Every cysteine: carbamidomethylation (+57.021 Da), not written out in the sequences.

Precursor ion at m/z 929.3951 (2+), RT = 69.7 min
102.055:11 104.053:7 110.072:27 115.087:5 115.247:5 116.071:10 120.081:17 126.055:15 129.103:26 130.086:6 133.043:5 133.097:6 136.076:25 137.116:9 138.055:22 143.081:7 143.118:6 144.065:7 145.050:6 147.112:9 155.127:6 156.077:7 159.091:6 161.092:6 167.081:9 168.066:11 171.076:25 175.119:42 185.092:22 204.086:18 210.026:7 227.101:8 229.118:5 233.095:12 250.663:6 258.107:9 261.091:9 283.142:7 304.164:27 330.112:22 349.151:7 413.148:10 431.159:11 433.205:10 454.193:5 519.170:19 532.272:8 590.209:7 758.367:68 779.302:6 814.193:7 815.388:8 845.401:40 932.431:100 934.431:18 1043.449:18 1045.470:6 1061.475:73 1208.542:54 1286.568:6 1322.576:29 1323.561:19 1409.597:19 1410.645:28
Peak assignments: {"y1 +R": 175.12, "y2 +E": 304.16, "y3 +E": 433.21, "y4 +V": 532.27, "y6 +PE": 758.37, "y7 +S": 845.40, "y8 +S": 932.43, "y9 +E": 1061.48, "y10 +F": 1208.54, "y11 +N": 1322.58, "b2 +EM": 261.09, "b3-H2O": 330.11, "b4-H2O": 431.16, "b7-H2O": 779.30, "a1": 102.06, "a2": 233.10, "int. SP-H2O": 167.08, "int. SP": 185.09, "int. PE": 227.10, "int. EV": 229.12, "int. SNF": 349.15, "Imm-M": 104.05, "Imm-F": 120.08}
Sequence: EMSTSNFESSPEVEER
How sure: high
Cleavages seen: 11 of 15; From protein: Serine/arginine repetitive matrix protein 2 (SRRM2, Q9UQ35); Species: Homo sapiens; Observed mass: 1856.776 Da

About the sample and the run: The sample was obtained from Homo sapiens. Digest: trypsin. Fragmentation | HCD.